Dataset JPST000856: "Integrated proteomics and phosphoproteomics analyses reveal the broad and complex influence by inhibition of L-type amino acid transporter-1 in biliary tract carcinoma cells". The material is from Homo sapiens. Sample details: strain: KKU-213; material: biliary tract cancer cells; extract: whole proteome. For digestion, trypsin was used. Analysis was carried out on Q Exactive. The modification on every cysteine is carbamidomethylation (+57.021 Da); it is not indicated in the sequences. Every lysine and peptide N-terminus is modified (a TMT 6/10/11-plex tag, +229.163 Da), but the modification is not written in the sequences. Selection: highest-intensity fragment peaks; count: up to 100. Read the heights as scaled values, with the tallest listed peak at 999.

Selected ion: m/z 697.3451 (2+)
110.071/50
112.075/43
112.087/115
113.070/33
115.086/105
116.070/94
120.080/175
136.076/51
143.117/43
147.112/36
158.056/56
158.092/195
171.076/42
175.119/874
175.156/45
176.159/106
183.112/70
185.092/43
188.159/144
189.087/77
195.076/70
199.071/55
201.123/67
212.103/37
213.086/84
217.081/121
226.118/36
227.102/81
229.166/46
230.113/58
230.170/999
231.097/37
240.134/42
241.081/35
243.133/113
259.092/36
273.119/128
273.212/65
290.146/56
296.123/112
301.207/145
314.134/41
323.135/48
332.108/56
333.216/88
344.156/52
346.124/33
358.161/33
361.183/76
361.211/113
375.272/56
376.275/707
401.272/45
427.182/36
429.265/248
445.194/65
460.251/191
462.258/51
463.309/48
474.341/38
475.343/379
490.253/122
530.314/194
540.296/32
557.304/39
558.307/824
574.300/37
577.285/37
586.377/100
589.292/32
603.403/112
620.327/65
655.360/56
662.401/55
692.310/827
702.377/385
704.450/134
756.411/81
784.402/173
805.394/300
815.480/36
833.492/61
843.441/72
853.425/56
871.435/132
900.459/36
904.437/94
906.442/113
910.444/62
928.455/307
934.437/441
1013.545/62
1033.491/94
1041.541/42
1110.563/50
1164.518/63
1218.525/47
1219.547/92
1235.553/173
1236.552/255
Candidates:
1. MESDLEVADR - 0.99
Chemical formula: C54[13C]4H97N14[15N]O22S; Error: -0.1 ppm; Intensity explained: 42%; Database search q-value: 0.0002; Order not shown by the fragments: none
Matched peaks: [(230.170, "whole tag"), (175.119, "y(1)"), (692.310, "b(4)"), (934.437, "b(6)"), (702.377, "y(6)"), (805.394, "b(5)"), (158.092, "y(1)-NH3"), (460.251, "y(4)"), (273.119, "y(2)-NH3"), (490.253, "b(2)"), (112.087, "immonium R-NH3"), (361.211, "b(1)"), (906.442, "a(6)"), (904.437, "y(8)"), (333.216, "a(1)"), (361.183, "y(3)"), (445.194, "internal-ESDL"), (332.108, "internal-ESD"), (290.146, "y(2)"), (344.156, "y(3)-NH3"), (462.258, "a(2)"), (577.285, "b(3)"), (358.161, "internal-DLE"), (589.292, "y(5)")]
Probably mixed in: AQEPESGLSEETQVK (3+, m/z 697.37): y(1) 376.275, b(2) 429.265, y(2) 475.343, b(3) 558.307, y(3) 603.403, b(4) 655.360, y(4) 704.450, b(5) 784.402, y(5) 833.492, b(6) 871.435, b(7) 928.455, b(8) 1041.541